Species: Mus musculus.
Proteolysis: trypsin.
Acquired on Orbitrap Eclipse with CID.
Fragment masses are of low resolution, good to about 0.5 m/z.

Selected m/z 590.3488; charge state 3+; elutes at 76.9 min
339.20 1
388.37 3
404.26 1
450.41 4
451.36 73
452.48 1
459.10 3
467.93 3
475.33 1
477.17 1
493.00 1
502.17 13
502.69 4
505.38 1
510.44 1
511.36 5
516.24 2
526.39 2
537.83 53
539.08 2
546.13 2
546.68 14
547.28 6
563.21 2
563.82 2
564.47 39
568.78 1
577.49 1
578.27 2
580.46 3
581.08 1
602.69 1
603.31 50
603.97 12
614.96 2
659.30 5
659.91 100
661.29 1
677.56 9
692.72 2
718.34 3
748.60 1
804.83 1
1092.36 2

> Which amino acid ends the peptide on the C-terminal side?
It is lysine (K).

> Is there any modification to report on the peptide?
Yes, it bears a TMTpro tag on the N-terminus and a TMTpro tag on K12.

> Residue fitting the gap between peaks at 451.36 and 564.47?
The distance between the peaks is 113.11, which fits the residue mass of leucine or isoleucine (L/I), 113.08.

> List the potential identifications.
(tmtpro)-VAGDASESALLK(tmtpro), 99%

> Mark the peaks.
659.91 is b11++, 451.36 is y1, 537.83 is b9-H2O++, 603.31 is b10++, 564.47 is y2, 546.68 is b9++, 502.17 is b8-H2O++, 677.56 is y3, 511.36 is b8++, 718.34 is b5, 467.93 is b7++, 452.48 is y1 iso1

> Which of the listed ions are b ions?
b5, b7, b8, b9, b10 and b11.

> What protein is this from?
Sodium/potassium-transporting ATPase subunit alpha-1 (Atp1a1, Q8VDN2), residues 447 to 458 (not unique: other genes encoding it, 1).

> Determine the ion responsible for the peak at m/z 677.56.
The ion observed at m/z 677.56 is y3. It represents the last 3 residues (LLK), charge 1+.